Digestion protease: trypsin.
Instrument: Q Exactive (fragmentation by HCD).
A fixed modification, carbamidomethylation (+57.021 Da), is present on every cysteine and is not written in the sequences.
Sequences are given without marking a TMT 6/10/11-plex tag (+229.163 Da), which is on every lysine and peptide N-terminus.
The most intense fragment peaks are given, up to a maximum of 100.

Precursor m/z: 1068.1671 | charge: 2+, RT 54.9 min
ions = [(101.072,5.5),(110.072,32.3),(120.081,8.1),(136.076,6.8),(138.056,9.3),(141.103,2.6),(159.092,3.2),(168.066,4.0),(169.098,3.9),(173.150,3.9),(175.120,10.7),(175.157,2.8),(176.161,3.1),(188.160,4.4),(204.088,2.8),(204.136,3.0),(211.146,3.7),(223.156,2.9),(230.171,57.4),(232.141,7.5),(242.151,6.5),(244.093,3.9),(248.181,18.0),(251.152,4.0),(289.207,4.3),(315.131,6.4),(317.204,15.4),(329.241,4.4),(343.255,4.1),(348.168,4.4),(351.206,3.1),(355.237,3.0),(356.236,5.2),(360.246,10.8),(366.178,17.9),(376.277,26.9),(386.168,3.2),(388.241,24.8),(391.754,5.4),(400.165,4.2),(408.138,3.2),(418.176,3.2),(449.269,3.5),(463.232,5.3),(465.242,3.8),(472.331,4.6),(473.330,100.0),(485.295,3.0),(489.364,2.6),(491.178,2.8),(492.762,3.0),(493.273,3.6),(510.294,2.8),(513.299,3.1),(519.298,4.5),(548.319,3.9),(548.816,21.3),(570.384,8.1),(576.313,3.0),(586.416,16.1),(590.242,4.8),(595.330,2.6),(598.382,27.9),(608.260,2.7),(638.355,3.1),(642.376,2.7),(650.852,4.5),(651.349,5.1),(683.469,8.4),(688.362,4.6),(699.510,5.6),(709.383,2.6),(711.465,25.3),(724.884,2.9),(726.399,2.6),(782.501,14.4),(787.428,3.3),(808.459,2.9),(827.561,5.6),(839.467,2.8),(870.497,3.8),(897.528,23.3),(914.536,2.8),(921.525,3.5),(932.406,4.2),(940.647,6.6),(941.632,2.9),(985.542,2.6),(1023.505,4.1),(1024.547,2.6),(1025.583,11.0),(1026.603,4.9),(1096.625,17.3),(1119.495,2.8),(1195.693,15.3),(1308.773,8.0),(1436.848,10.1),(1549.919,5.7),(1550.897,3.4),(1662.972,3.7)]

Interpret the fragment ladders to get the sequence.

In neutral form, the 2+ precursor at m/z 1068.1671 has a mass of 2134.320 Da.

We read the y series from the C-terminus, starting from water plus a proton (19.018):
y1 376.277: +357.259 = K(+229.16)
y2 473.330: +97.053 = P
y3 586.416: +113.086 = L/I
y5 827.561: +241.145 = a gap, perhaps L/I + Q
y6 940.647: +113.086 = L/I
Delta (MH+ - last y): 1194.68 = a gap, not read here

b series, read from the N-terminus, starting from a proton (1.007):
b1 317.204: +316.197 = S with the terminal +229.16
b2 388.241: +71.037 = A
b3 485.295: +97.054 = P
b4 598.382: +113.087 = L/I
b5 711.465: +113.083 = L/I
b6 782.501: +71.036 = A
b7 897.528: +115.027 = D
b8 1025.583: +128.055 = Q
b9 1096.625: +71.042 = A
b10 1195.693: +99.068 = V
b11 1308.773: +113.080 = L/I
b12 1436.848: +128.075 = Q
b13 1549.919: +113.071 = L/I
Gap between the last b ion and the whole peptide (MH+, less water): 567.40 = a gap, not read here

SAPLIADQAVLQLLPK matches; calculated mass 2134.313 Da. The masses do not tell L from I, so that choice is not read from the ladders.

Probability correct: 0.99
Annotation: immonium Q 101.07 | int. AP-CO 141.10 | int. AP 169.10 | int. PL 211.15 | whole tag 230.17 | int. LQ 242.15 | int. DQ 244.09 | a1 289.21 | int. ADQ 315.13 | b1 317.20 | int. LQL 355.24 | a2 360.25 | y1 376.28 | int. ADQA 386.17 | b2 388.24 | y2 473.33 | b3 485.30 | int. PLIAD 510.29 | a4 570.38 | y3 586.42 | b4 598.38 | int. PLIADQ 638.36 | a5 683.47 | b5 711.47 | b6 782.50 | y5 827.56 | b7 897.53 | y6 940.65 | b8 1025.58 | b9 1096.63 | b10 1195.69 | b11 1308.77 | b12 1436.85 | b13 1549.92